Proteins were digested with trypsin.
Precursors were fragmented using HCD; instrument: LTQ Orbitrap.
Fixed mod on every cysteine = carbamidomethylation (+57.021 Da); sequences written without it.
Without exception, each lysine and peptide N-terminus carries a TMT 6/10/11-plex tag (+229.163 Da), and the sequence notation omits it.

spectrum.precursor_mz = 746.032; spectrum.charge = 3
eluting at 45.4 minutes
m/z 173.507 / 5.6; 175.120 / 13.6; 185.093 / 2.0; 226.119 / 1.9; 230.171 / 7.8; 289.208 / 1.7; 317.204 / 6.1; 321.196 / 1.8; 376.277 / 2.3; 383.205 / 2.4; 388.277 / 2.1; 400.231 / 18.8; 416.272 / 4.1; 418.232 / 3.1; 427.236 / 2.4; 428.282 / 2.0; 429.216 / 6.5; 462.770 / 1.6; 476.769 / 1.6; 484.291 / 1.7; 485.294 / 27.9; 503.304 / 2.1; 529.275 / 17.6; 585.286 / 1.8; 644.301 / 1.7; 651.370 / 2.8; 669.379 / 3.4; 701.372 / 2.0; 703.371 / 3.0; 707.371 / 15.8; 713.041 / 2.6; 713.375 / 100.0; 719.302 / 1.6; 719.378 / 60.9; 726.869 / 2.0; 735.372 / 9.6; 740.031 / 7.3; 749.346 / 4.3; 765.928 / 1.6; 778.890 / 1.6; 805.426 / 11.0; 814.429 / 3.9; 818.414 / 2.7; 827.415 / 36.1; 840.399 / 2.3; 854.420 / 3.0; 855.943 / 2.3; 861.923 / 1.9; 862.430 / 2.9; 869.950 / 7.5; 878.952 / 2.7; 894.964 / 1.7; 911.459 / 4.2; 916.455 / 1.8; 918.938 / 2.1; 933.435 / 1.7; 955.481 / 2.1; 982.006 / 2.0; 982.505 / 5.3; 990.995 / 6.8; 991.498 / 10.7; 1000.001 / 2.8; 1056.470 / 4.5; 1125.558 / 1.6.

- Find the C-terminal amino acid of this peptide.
  That is arginine (R).

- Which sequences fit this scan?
  SVS[+79.9663]PSPSVLSEGRDEPQR (confidence 95%)

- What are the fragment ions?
  m/z 713.375: p-H3PO4+++
m/z 827.415: y15++
m/z 485.294: b3-H3PO4
m/z 400.231: y3
m/z 529.275: y4
m/z 175.120: y1
m/z 805.426: b14-H3PO4++
m/z 735.372: y13++
m/z 230.171: tag ion
m/z 869.950: b15-H3PO4++
m/z 740.031: p-H2O+++
m/z 429.216: y7++
m/z 317.204: b1
m/z 982.505: b17-H3PO4++
m/z 1056.470: y9-NH3
m/z 749.346: b5-H2O
m/z 911.459: y17-H3PO4++
m/z 416.272: b2
m/z 669.379: b5-H3PO4
m/z 854.420: b14++
m/z 862.430: y16-H3PO4++ M+1
m/z 818.414: y15-H2O++
m/z 383.205: y3-NH3
m/z 840.399: y7-NH3
m/z 388.277: a2
m/z 918.938: b15++
m/z 185.093: int. PS
m/z 226.119: int. PQ
m/z 861.923: y16-H3PO4++
m/z 585.286: y10-NH3++
m/z 289.208: a1
m/z 644.301: y5
m/z 933.435: b7-H2O
m/z 778.890: y14++